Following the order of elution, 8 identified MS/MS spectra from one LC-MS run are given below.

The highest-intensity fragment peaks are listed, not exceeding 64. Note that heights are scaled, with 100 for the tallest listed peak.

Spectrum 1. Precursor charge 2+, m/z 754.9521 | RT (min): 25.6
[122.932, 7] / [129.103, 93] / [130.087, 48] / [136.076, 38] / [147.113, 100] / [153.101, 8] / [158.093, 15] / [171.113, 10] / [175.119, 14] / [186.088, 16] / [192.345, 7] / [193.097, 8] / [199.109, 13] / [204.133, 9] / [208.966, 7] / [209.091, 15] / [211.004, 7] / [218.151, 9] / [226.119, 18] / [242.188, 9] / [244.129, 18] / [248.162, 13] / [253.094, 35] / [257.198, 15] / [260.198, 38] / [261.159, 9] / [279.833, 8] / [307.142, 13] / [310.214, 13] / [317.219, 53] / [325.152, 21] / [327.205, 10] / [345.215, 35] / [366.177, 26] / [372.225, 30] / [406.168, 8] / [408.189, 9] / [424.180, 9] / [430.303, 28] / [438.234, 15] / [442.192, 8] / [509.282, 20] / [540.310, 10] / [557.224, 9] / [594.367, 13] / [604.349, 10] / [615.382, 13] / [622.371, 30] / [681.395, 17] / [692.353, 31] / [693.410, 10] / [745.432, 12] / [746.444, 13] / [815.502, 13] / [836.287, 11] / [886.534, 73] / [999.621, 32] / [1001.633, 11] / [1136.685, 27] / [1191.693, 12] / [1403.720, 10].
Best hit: KKDHIATVNALGLK at M+1
Confidence: secure, 99%
Backbone bonds with an ion: 10 of 13
Peaks accounted for: y1 at 147.113, y2 at 260.198, y3 at 317.219, y4 at 430.303, y6 at 615.382, y8 at 815.502, y9 at 886.534, y10 at 999.621, y11 at 1136.685, b2 at 257.198, b3 at 372.225, b4 at 509.282, b5 at 622.371, b6 at 693.410, b11 at 1191.693, b13(2+) at 681.395, y1-H2O at 129.103, y1-NH3 at 130.087, y2-H2O at 242.188, b5-H2O at 604.349, internal NA-CO at 158.093, internal LG at 171.113, internal NA at 186.088, internal KD at 244.129, internal DH at 253.094, internal DHI at 366.177

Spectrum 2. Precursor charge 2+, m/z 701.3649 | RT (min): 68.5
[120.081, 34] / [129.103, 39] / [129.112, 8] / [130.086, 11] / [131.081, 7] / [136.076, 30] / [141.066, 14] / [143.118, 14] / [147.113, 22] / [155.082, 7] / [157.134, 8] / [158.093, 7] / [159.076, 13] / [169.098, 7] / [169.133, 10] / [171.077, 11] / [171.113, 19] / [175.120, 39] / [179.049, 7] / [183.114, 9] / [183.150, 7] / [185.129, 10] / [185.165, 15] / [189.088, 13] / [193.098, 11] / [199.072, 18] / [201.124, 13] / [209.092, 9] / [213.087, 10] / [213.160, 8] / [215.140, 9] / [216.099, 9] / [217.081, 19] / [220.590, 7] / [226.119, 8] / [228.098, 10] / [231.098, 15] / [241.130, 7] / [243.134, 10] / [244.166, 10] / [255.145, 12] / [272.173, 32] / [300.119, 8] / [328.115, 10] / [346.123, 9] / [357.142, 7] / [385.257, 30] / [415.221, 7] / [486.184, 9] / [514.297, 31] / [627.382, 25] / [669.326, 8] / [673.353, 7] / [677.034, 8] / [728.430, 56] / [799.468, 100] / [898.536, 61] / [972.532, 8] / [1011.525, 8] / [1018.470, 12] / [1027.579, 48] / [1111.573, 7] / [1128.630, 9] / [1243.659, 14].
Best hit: GTN[Deamidated]TEVATIELPR
Confidence: secure, 99%
Backbone bonds with an ion: 11 of 12
Peaks accounted for: y1 at 175.120, y2 at 272.173, y3 at 385.257, y4 at 514.297, y5 at 627.382, y6 at 728.430, y7 at 799.468, y8 at 898.536, y9 at 1027.579, y10 at 1128.630, y11 at 1243.659, b2 at 159.076, y1-NH3 at 158.093, y2-NH3 at 255.145, b2-H2O at 141.066, b4-H2O at 357.142, b5-H2O at 486.184, a2 at 131.081, internal VA-CO at 143.118, internal VA at 171.113, internal TN[Deamidated]-CO at 189.088, internal TN[Deamidated]-H2O at 199.072, internal TE-H2O at 213.087, internal TI at 215.140, internal TN[Deamidated] at 217.081, internal TE at 231.098, internal IE at 243.134, internal N[Deamidated]TE-H2O at 328.115, internal N[Deamidated]TE at 346.123, internal ATIE at 415.221, immonium R at 129.112

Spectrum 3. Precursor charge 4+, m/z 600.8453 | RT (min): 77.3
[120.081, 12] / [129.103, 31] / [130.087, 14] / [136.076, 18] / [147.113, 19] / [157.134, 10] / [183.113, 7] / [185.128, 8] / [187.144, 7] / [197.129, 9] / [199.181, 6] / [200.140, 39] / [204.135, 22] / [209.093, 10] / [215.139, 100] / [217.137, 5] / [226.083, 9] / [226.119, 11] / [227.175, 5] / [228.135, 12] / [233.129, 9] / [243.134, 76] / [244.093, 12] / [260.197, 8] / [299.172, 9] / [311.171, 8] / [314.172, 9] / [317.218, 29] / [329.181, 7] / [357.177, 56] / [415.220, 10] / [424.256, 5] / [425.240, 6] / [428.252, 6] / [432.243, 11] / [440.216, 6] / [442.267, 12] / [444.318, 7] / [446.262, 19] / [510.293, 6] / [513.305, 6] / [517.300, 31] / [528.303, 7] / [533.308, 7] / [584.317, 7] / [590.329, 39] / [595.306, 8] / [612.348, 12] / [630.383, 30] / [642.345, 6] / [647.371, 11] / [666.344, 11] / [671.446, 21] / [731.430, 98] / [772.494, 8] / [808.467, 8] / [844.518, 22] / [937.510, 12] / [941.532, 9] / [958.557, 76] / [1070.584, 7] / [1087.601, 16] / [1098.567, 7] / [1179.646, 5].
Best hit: NKEVIRPVENPYSTTGGIAILK at M+1
Confidence: probable, 90%
Backbone bonds with an ion: 8 of 21
Peaks accounted for: y1 at 147.113, y2 at 260.197, y3(2+) at 187.144, y4 at 444.318, y7 at 671.446, y8 at 772.494, b9(2+) at 533.308, b10 at 1179.646, b10(2+) at 590.329, b20(2+) at 1070.584, y1-H2O at 129.103, y1-NH3 at 130.087, b2-NH3 at 226.119, immonium Y at 136.076

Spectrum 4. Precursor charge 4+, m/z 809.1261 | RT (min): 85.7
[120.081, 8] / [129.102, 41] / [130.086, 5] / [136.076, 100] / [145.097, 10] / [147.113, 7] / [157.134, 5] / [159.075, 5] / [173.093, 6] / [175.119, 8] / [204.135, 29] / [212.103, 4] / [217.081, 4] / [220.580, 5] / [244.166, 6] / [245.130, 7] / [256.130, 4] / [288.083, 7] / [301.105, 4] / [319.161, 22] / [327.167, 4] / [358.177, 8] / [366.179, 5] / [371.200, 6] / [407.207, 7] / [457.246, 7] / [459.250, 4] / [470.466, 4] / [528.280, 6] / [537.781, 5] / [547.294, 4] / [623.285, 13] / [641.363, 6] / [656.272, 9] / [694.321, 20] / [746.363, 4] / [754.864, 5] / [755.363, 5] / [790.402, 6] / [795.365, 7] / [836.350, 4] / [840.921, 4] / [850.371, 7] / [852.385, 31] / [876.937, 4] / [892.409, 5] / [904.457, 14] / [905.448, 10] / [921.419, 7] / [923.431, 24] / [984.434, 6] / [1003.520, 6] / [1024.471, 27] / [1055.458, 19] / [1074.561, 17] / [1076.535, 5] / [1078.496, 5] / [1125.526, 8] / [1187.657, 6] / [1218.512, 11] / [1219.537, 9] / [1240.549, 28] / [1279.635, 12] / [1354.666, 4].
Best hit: YGENPHQSAAYYTATAGTAPMKDFTQLN[Deamidated]GK
Confidence: probable, 90%
Backbone bonds with an ion: 11 of 29
Peaks accounted for: y1 at 147.113, y2 at 204.135, y3 at 319.161, y8 at 923.431, y11 at 1279.635, y14(2+) at 754.864, y15(2+) at 790.402, y16(2+) at 840.921, y21(2+) at 1125.526, b9 at 984.434, b10 at 1055.458, b11 at 1218.512, y1-H2O at 129.102, y1-NH3 at 130.086, y8-H2O at 905.448, y14-NH3(2+) at 746.363, prec(3+) at 1078.496, internal TA-CO at 145.097, internal SA at 159.075, internal TA at 173.093, internal NP at 212.103, internal GTAP at 327.167, immonium F at 120.081, immonium Y at 136.076, y14(2+) 13C at 755.363

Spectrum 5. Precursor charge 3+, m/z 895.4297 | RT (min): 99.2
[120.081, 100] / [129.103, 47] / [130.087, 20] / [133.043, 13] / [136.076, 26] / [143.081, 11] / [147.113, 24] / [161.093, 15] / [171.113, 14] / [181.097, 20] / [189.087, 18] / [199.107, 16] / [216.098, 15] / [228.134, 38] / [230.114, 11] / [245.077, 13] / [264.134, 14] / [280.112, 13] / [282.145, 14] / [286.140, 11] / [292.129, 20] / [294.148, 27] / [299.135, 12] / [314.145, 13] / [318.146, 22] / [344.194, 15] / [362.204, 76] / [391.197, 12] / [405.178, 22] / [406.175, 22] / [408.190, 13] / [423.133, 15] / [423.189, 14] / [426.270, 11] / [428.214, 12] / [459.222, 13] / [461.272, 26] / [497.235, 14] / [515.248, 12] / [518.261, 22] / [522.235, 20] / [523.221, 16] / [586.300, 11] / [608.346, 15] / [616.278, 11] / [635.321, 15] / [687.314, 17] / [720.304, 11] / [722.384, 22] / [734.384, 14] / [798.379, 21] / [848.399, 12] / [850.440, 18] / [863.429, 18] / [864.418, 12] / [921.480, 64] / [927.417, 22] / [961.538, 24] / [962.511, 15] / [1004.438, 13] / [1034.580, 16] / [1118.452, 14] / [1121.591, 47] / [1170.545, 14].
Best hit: INYQNAQGDMPTTQSIAQNFVSQK at M+1
Confidence: probable, 95%
Backbone bonds with an ion: 11 of 23
Peaks accounted for: y1 at 147.113, y3 at 362.204, y4 at 461.272, y5 at 608.346, y6 at 722.384, y7 at 850.440, y8 at 921.480, y10 at 1121.591, b2 at 228.134, b3 at 391.197, b9 at 1004.438, y1-H2O at 129.103, y1-NH3 at 130.087, y3-H2O at 344.194, b5-NH3 at 616.278, b6-NH3 at 687.314, b10-NH3 at 1118.452, internal PT-CO at 171.113, internal PT-H2O at 181.097, internal PT at 199.107, internal QS at 216.098, internal TQ at 230.114, internal YQ-CO at 264.134, internal YQ at 292.129, internal QNA at 314.145, internal NYQ at 406.175, internal PTTQ at 428.214, internal PTTQS at 515.248, immonium F at 120.081, immonium Y at 136.076

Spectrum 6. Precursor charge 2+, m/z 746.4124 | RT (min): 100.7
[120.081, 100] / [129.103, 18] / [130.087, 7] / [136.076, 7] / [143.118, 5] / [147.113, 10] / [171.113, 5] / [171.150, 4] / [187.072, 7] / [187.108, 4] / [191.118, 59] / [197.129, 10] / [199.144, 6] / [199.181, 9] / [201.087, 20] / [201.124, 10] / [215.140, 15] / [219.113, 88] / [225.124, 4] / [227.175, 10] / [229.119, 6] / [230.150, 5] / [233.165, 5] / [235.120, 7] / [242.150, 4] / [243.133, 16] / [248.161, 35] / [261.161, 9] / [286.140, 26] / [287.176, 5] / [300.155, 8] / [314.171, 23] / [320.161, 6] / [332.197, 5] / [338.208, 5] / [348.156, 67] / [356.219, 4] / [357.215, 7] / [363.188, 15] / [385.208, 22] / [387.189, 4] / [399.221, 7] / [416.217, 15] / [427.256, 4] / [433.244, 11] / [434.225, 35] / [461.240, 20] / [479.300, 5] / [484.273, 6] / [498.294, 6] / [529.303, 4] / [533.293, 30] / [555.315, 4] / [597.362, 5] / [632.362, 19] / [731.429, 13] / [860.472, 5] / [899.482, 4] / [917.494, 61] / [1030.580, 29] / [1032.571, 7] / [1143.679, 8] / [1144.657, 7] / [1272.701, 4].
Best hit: FAELLGEVVVADTK at M+1
Confidence: secure, 99%
Backbone bonds with an ion: 12 of 13
Peaks accounted for: y1 at 147.113, y2 at 248.161, y3 at 363.188, y4 at 434.225, y5 at 533.293, y6 at 632.362, y7 at 731.429, y8 at 860.472, y9 at 917.494, y10 at 1030.580, y12 at 1272.701, b2 at 219.113, b3 at 348.156, b4 at 461.240, y1-H2O at 129.103, y1-NH3 at 130.087, y2-H2O at 230.150, y4-H2O at 416.217, y7-H2O(2+) at 357.215, y9-H2O at 899.482, a2 at 191.118, a3 at 320.161, a4 at 433.244, internal LG-CO at 143.118, internal LG at 171.113, internal VV-CO at 171.150, internal GE at 187.072, internal VV at 199.144, internal LL-CO at 199.181, internal AE at 201.087, internal EV-CO at 201.124, internal EL-CO at 215.140, internal EL-H2O at 225.124, internal LL at 227.175, internal EV at 229.119, internal EL at 243.133, internal GEV at 286.140, internal LGE at 300.155, internal AEL at 314.171, internal ELL-H2O at 338.208, internal ELL at 356.219, internal GEVV at 385.208, internal VADT at 387.189, internal AELL at 427.256, immonium F at 120.081

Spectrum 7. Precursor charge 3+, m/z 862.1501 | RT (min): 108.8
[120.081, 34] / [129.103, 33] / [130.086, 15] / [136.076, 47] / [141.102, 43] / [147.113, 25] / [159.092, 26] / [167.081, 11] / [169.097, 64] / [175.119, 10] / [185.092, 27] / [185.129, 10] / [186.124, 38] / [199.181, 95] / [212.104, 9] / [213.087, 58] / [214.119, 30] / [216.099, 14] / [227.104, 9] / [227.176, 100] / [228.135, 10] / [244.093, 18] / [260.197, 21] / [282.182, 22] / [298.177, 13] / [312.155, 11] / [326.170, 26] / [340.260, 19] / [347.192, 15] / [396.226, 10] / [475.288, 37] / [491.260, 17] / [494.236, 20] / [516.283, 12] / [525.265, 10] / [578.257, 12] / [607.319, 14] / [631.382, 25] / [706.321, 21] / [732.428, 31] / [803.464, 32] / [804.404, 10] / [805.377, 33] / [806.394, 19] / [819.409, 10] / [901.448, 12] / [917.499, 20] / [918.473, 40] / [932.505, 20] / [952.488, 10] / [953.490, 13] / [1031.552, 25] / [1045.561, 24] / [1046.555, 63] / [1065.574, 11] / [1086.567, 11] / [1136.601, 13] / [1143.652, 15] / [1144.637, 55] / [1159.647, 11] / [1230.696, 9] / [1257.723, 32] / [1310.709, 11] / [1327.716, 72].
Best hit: LLLPN[Deamidated]VHEQVIPAINEATGVSQLK
Confidence: probable, 90%
Backbone bonds with an ion: 13 of 23
Peaks accounted for: y1 at 147.113, y2 at 260.197, y4 at 475.288, y6 at 631.382, y7 at 732.428, y8 at 803.464, y9 at 932.505, y10 at 1046.555, y13 at 1327.716, b2 at 227.176, b3 at 340.260, b9 at 1045.561, b10 at 1144.637, b11 at 1257.723, y1-H2O at 129.103, y1-NH3 at 130.086, y20-H2O(2+) at 1065.574, a2 at 199.181, internal PA-CO at 141.102, internal PA at 169.097, internal PN[Deamidated]-CO at 185.092, internal AI at 185.129, internal PN[Deamidated] at 213.087, internal SQ at 216.099, internal QV at 228.135, internal NE at 244.093, internal IPA at 282.182, internal PN[Deamidated]V at 312.155, internal LPN[Deamidated] at 326.170, internal PAIN at 396.226, internal VHEQ at 494.236, internal PAINE at 525.265, internal PN[Deamidated]VHE at 578.257, internal PN[Deamidated]VHEQ at 706.321

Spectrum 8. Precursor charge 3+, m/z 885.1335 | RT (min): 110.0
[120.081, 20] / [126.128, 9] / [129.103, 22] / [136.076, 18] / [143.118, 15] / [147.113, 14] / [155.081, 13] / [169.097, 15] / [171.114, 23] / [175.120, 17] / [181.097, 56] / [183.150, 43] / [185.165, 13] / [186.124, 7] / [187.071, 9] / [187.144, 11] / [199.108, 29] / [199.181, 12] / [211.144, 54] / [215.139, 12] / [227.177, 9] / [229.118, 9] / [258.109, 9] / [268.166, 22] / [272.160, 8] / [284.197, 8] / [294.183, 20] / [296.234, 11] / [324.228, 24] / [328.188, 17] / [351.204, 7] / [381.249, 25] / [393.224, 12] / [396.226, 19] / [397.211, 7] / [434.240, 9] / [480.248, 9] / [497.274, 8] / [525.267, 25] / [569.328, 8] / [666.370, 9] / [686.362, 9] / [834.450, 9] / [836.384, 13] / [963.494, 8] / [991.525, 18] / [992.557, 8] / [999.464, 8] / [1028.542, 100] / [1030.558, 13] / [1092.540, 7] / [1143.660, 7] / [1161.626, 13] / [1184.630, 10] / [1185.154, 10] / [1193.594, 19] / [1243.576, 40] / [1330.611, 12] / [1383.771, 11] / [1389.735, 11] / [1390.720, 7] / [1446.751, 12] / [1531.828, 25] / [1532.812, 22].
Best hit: ADVPTIPGIQEPIKTEEQALEFAR at M+1
Confidence: probable, 90%
Backbone bonds with an ion: 10 of 23
Peaks accounted for: y1 at 175.120, y3 at 393.224, y7 at 834.450, y8 at 963.494, y9 at 1092.540, y10 at 1193.594, y13 at 1531.828, y18(2+) at 1028.542, b2 at 187.071, b10 at 992.557, internal IPG at 268.166, internal IPGI at 381.249, internal PGIQ at 396.226, internal PGIQE at 525.267, internal PIKTE at 569.328, immonium F at 120.081

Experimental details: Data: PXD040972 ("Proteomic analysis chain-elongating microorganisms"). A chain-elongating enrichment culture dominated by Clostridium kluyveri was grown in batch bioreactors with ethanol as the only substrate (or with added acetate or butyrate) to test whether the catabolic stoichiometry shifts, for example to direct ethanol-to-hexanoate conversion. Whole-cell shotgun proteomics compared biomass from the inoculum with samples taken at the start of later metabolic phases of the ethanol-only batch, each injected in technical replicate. Enzymatic digestion was performed using trypsin. The instrument in this experiment was Q Exactive; ions were fragmented by HCD.